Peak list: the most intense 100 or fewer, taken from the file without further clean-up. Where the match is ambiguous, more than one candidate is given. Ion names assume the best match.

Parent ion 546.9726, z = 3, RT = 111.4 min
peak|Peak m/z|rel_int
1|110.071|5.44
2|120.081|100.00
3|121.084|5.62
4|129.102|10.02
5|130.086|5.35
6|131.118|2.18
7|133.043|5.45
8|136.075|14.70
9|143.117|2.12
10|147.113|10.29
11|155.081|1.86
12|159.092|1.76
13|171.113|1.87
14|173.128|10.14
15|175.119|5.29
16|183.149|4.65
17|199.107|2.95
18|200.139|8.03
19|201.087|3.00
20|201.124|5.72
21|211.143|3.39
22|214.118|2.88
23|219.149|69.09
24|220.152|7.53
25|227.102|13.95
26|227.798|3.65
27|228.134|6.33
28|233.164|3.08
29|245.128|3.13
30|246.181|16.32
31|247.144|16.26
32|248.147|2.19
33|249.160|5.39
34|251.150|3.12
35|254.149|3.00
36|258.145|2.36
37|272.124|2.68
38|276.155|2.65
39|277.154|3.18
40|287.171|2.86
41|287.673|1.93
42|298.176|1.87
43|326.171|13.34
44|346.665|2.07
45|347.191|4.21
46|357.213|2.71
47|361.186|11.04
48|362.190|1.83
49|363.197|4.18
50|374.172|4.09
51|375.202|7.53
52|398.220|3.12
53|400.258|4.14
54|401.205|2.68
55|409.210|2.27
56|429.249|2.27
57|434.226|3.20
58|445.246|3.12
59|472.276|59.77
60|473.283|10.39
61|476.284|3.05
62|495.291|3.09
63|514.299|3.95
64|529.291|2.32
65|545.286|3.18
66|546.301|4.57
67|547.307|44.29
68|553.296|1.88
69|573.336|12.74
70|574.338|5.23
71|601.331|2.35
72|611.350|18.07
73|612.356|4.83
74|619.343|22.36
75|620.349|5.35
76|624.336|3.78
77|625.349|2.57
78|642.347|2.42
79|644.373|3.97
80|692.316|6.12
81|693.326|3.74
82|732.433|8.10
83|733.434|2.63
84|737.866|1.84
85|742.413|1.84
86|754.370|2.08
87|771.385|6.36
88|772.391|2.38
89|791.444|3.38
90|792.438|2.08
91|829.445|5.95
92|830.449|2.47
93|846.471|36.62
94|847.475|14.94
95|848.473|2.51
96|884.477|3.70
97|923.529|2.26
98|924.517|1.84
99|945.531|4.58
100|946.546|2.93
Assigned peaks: 147.113 [y1], 246.181 [y2], 400.258 [y4], 514.299 [y5], 611.350 [y6], 771.385 [y7], 884.477 [y8], 201.124 [b2], 401.205 [b4], 642.347 [b7], 129.102 [y1-H2O], 130.086 [y1-NH3], 754.370 [y7-NH3], 434.226 [y8-NH3 2+], 254.149 [b3-H2O], 624.336 [b7-H2O], 173.128 [a2], 133.043 [Imm-C(cam)], 612.356 [y6 M+1], 772.391 [y7 M+1]
Putative IDs: {"TVAEALGILC(+57.02)PNGPVK": 0.90}
Modifications: carbamidomethylation on C10
Chemical formula: C72H123N19O22S
Calculated monoisotopic mass: 1637.8811 Da
Matched intensity: 16%
Cleavages seen: 10 of 15
Likely interfering peptide: FVNLFPEVK, 2+, precursor 546.81. Ions: 247.144 [b2], 361.186 [b3], 472.276 [y4], 619.343 [y5], 732.433 [y6], 846.471 [y7]

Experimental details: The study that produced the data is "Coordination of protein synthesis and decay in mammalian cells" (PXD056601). The sample under study is from Mus musculus. Protein cleavage by trypsin. Spectra from Orbitrap Exploris 480, fragmentation method HCD.